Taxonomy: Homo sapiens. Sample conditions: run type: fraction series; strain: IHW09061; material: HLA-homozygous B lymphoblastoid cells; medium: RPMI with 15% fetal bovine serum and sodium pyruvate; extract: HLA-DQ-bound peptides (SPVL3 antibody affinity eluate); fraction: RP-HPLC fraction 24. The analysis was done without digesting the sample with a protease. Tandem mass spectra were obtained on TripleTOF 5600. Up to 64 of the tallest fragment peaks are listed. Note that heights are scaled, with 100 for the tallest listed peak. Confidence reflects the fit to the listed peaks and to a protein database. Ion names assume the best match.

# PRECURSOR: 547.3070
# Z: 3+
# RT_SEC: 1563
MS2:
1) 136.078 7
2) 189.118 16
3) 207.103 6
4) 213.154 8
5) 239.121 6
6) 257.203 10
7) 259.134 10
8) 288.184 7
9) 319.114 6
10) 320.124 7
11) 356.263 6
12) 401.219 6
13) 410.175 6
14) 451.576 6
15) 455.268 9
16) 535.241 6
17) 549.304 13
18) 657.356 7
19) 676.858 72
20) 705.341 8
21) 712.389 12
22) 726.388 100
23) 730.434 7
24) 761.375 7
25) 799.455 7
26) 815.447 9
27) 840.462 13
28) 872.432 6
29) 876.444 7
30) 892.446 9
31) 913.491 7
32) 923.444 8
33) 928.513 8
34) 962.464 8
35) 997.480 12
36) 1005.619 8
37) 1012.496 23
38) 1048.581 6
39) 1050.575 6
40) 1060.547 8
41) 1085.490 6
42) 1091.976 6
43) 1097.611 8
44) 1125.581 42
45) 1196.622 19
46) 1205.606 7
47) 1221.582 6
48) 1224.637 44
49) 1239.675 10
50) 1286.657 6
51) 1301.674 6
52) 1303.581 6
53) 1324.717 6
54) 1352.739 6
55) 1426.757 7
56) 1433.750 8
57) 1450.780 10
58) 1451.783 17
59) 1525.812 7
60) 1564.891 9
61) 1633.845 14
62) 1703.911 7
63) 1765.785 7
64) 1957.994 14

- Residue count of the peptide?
  Residues: 15.

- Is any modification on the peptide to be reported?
  No modification to report.

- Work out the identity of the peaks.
  - y3 +VLG, 288.184
- b3 +VKK, 356.263
- b7, 840.462
- b9 +GD, 1012.496
- b10 +L, 1125.581
- b11 +V, 1224.637
- b12 +Q, 1352.739
- b12++, 676.858
- b13 +V, 1451.783
- b13++, 726.388
- b14 +L, 1564.891
- b13-H2O, 1433.750
- a12, 1324.717
- internal FGD, 320.124
- imm(Y), 136.078

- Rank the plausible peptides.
  VKKYSSFGDLVQVLG
Probability correct: 0.99

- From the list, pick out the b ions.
  b3, b7, b9, b10, b11, b12, b13 and b14.